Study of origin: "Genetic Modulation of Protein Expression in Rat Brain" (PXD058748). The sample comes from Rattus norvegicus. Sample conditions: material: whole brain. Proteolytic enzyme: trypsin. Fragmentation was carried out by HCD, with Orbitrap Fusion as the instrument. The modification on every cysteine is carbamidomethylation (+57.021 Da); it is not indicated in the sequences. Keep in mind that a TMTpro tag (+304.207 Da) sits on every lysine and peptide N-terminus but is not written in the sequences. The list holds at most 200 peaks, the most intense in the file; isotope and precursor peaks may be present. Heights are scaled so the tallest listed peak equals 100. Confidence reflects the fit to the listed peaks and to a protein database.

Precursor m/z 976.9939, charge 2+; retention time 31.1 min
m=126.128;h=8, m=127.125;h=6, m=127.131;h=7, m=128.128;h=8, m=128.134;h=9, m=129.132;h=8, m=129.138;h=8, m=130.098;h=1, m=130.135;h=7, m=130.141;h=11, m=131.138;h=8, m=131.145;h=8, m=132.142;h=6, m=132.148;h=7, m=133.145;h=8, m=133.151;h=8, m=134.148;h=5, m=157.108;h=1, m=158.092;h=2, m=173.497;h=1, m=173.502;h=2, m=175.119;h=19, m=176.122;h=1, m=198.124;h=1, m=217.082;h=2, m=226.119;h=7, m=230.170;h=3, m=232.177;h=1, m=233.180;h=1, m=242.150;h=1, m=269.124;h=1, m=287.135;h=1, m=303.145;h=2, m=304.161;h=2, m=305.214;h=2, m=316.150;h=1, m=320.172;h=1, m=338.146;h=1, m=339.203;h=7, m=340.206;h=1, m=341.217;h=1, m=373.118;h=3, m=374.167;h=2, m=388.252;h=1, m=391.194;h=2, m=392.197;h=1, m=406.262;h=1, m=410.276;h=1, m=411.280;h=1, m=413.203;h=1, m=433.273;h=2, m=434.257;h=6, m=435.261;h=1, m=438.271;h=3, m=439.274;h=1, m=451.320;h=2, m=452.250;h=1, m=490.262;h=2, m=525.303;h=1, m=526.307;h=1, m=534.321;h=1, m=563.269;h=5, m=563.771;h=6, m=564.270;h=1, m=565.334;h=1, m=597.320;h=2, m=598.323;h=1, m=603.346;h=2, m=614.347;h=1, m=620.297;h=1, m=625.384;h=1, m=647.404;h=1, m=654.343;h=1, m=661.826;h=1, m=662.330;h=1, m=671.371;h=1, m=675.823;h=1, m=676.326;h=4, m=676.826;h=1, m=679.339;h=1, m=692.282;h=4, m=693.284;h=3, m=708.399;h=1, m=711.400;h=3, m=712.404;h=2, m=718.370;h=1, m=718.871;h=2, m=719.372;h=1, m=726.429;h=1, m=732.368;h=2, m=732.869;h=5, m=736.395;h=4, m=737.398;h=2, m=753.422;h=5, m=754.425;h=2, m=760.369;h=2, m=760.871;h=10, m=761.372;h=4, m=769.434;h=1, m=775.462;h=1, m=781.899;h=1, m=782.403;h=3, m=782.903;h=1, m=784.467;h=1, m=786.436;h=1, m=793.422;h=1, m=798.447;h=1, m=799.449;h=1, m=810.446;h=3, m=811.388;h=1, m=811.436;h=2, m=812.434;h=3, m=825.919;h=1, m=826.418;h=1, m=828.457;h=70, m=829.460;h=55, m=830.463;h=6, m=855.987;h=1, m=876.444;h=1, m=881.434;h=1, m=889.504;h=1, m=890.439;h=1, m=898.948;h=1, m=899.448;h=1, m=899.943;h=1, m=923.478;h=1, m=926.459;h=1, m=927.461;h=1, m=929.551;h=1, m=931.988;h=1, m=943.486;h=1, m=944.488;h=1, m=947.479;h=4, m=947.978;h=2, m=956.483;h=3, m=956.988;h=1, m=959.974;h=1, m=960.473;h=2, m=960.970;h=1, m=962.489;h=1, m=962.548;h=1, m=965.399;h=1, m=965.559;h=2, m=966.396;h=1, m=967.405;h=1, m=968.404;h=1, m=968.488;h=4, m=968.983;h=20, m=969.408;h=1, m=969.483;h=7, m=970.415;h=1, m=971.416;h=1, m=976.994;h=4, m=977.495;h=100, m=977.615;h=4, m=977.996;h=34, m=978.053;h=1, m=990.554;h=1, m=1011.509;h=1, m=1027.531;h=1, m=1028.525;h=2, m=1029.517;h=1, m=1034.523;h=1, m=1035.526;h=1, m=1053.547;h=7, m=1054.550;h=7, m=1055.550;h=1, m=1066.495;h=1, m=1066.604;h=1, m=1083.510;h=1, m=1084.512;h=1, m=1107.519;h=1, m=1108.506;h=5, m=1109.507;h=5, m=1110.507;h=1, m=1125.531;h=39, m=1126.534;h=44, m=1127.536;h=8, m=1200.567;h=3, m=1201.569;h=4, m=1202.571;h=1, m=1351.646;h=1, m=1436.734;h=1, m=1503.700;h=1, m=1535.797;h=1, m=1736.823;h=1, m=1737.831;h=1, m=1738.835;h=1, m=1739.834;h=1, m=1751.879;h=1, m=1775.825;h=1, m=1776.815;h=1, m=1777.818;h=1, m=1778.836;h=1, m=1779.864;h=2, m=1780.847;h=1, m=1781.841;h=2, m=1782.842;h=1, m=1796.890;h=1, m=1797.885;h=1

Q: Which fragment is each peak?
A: 828.457 [y7]; 829.460 [y7 isotope]; 1126.534 [b6 isotope]; 1125.531 [b6]; 175.119 [y1]; 130.141 [reporter ion]; 128.134 [reporter ion]; 128.128 [reporter ion]; 131.145 [reporter ion]; 129.132 [reporter ion]; 133.145 [reporter ion]; 133.151 [reporter ion]; 1127.536 [b6 2nd isotope]; 131.138 [reporter ion]; 126.128 [reporter ion]; 129.138 [reporter ion]; 132.148 [reporter ion]; 339.203 [PQL internal]; 127.131 [reporter ion]; 130.135 [reporter ion]; 226.119 [PQ internal]; 830.463 [y7 2nd isotope]; 563.771 [b6^2 isotope]; 127.125 [reporter ion]; 434.257 [b1]; 132.142 [reporter ion]; 134.148 [reporter ion]; 1109.507 [b6-NH3 isotope]; 563.269 [b6^2]; 753.422 [b3]; 1108.506 [b6-NH3]; 968.488 [p-NH3^2]; 736.395 [b3-NH3]; 976.994 [p^2]; 438.271 [PQLV internal]; 810.446 [y7-H2O]; 1200.567 [y10]; 373.118 [PCD internal]; 374.167 [y3-NH3]; 597.320 [b2]; 811.436 [y7-NH3]; 754.425 [b3 isotope]; 305.214 [tag ion]; 760.369 [y12^2]; 732.368 [b9^2]; 391.194 [y3]; 158.092 [y1-NH3]; 603.346 [y5]; 304.161 [y2]; 737.398 [b3-NH3 isotope]; 490.262 [y4]; 217.082 [SE internal]; 564.270 [b6^2 2nd isotope]; 340.206 [PQL internal isotope]; 675.823 [b8^2]; 406.262 [a1]; 176.122 [y1 isotope]; 439.274 [PQLV internal isotope]; 435.261 [b1 isotope]; 781.899 [b10^2]; 320.172 [YR internal]; 157.108 [y1-H2O]; 598.323 [b2 isotope]; 525.303 [PQLVS internal]; 1110.507 [b6-NH3 2nd isotope]; 198.124 [PQ-CO internal]; 316.150 [VSE internal]; 654.343 [PQLVSE internal]; 287.135 [y2-NH3]; 943.486 [y8]; 926.459 [y8-NH3]; 392.197 [y3 isotope]; 242.150 [QL internal]; 944.488 [y8 isotope]; 526.307 [PQLVS internal isotope]; 927.461 [y8-NH3 isotope]; 341.217 [QLV internal]; 1107.519 [b6-H2O]

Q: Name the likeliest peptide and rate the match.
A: EYRPCDPQLVSER
Est. probability: 0.99

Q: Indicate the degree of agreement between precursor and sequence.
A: Calc. m/z 976.9946, error -0.7 ppm.

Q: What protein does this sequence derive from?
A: Spectrin beta chain, non-erythrocytic 2 (Sptbn2, Q9QWN8), residues 603 to 615.

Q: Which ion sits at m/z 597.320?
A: m/z 597.320 is identified as b2, representing the first 2 residues (EY), charge 1+.